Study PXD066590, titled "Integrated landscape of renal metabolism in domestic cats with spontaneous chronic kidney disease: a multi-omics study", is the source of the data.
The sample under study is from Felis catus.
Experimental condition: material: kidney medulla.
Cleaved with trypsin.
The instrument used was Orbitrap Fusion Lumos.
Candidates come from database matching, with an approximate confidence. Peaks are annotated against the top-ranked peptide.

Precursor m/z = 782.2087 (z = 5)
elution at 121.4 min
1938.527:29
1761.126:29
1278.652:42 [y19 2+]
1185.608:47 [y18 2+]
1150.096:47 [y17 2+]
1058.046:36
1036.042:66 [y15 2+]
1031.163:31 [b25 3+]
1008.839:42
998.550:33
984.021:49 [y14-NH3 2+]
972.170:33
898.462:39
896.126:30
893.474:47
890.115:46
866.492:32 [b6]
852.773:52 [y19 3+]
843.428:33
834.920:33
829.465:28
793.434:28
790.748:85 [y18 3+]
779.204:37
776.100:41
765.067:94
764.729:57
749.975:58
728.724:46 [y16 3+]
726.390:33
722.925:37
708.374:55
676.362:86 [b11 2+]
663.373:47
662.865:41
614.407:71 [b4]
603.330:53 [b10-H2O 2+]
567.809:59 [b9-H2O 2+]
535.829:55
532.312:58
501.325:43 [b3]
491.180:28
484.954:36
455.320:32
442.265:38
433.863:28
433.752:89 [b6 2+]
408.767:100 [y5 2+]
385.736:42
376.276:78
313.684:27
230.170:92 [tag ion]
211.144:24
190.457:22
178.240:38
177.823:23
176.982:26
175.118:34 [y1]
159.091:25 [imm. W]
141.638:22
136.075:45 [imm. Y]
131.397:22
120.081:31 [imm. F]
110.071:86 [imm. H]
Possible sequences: {"(tmt)-AVTLHDQGTAQWADLSSQFYLREEDIGK(tmt)NR": 0.90}
Formula: C166[13C]8H270N46[15N]2O54
Theoretical neutral mass: 3906.0066 Da
Mass error: +0.1 ppm
Matched intensity: 45%
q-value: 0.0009